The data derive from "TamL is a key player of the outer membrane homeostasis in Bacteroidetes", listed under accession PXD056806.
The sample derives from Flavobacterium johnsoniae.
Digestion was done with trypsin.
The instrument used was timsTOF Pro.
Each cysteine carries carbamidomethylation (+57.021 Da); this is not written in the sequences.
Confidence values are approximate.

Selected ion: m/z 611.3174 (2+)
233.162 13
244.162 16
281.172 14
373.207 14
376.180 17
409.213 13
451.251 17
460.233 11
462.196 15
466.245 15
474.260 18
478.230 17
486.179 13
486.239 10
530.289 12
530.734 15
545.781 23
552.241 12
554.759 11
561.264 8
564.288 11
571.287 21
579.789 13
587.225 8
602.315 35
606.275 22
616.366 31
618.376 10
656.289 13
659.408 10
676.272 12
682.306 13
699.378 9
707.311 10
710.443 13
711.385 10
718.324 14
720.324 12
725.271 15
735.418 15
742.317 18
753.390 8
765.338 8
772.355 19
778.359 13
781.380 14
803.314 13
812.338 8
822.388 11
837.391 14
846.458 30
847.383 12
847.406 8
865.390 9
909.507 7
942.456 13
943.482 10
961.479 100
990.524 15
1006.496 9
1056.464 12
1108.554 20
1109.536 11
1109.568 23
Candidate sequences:
* IFDTETTGLPK [probable]
Modified residues: none | Formula: C55H88N12O19 | Calculated monoisotopic mass: 1220.6289 Da | Backbone bonds with an ion: 8 of 10 | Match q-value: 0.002 | Neutral mass: 1220.620 Da | Stretches of unproven order: T7-G8, P10-K11
Peaks accounted for:
233.162 13 a2
244.162 16 y2
281.172 14 ?
373.207 14 y7++
376.180 17 b3
409.213 13 ?
451.251 17 ?
460.233 11 ?
462.196 15 ?
466.245 15 ?
474.260 18 ?
478.230 17 ?
486.179 13 ?
486.239 10 ?
530.289 12 ?
530.734 15 ?
545.781 23 y10-H2O++
552.241 12 ?
554.759 11 ?
561.264 8 ?
564.288 11 ?
571.287 21 ?
579.789 13 ?
587.225 8 ?
602.315 35 precursor-H2O++
606.275 22 b5
616.366 31 y6
618.376 10 ?
656.289 13 ?
659.408 10 ?
676.272 12 ?
682.306 13 ?
699.378 9 ?
707.311 10 b6
710.443 13 ?
711.385 10 ?
718.324 14 ?
720.324 12 ?
725.271 15 ?
735.418 15 ?
742.317 18 ?
753.390 8 ?
765.338 8 ?
772.355 19 ?
778.359 13 ?
781.380 14 ?
803.314 13 ?
812.338 8 ?
822.388 11 ?
837.391 14 a8
846.458 30 y8
847.383 12 b8-H2O
847.406 8 ?
865.390 9 b8
909.507 7 ?
942.456 13 ?
943.482 10 y9-H2O
961.479 100 y9
990.524 15 ?
1006.496 9 ?
1056.464 12 ?
1108.554 20 y10
1109.536 11 ?
1109.568 23 ?